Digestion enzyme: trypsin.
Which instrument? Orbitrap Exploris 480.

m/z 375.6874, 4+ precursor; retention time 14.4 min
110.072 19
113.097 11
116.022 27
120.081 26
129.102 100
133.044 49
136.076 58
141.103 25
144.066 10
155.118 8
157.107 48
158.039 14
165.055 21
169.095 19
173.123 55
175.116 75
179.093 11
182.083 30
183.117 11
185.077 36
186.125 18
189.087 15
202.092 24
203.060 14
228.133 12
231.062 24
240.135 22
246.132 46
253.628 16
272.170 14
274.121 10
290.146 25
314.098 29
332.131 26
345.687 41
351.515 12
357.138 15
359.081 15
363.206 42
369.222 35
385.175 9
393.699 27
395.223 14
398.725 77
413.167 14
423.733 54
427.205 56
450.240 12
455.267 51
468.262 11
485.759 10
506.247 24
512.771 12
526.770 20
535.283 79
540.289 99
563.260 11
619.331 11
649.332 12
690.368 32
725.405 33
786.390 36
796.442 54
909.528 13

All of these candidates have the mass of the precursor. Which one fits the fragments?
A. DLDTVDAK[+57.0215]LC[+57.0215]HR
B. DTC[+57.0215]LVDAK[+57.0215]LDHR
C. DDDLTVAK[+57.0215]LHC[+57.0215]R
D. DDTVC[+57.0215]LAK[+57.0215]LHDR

Result: D, DDTVC[+57.0215]LAK[+57.0215]LHDR. b and y ions that find a matching peak: 1 for A, 7 for B, 2 for C and 11 for D.

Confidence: 90%
Annotation: 110.072 (immonium H), 133.044 (immonium C(cam)), 157.107 (y(1)-H2O), 231.062 (b(2)), 290.146 (y(2)), 314.098 (b(3)-H2O), 363.206 (y(5)^2), 398.725 (y(6)^2), 413.167 (b(4)-H2O), 427.205 (y(3)), 455.267 (y(7)^2), 526.770 (y(8)-NH3^2), 535.283 (y(8)^2), 540.289 (y(4)), 725.405 (y(5)), 796.442 (y(6)), 909.528 (y(7))